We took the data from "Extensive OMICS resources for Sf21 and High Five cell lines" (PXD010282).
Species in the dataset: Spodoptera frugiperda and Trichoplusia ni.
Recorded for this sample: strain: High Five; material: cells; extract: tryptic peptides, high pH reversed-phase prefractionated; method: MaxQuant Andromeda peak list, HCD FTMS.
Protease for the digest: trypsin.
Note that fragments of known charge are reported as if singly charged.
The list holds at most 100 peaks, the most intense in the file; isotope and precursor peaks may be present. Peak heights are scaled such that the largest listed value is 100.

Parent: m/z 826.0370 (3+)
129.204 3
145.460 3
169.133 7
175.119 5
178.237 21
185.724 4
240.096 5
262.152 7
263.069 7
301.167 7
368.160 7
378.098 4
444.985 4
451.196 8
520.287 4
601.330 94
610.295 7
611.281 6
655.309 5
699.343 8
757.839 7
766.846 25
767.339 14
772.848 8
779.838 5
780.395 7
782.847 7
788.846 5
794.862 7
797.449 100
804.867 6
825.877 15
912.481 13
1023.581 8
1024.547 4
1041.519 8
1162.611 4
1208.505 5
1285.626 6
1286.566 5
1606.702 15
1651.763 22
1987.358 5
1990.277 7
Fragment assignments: [(175.12, "y1"), (240.10, "b2-NH3"), (262.15, "y2"), (263.07, "internal-DM[Oxidation]"), (301.17, "y5^2+"), (368.16, "b3-NH3"), (378.10, "internal-DM[Oxidation]D"), (601.33, "y5"), (610.30, "b6-H2O"), (611.28, "b6-NH3"), (699.34, "b7"), (780.40, "b8-H2O"), (797.45, "y7"), (912.48, "y8"), (1041.52, "y9")]
Candidate: QQQTAAAVMDM[Oxidation]DEEDPVPEISR
Certainty: tentative, 50%
Lower-ranked matches: QQQTAAAVM[Oxidation]DMDEEDPVPEISR - tentative, 40%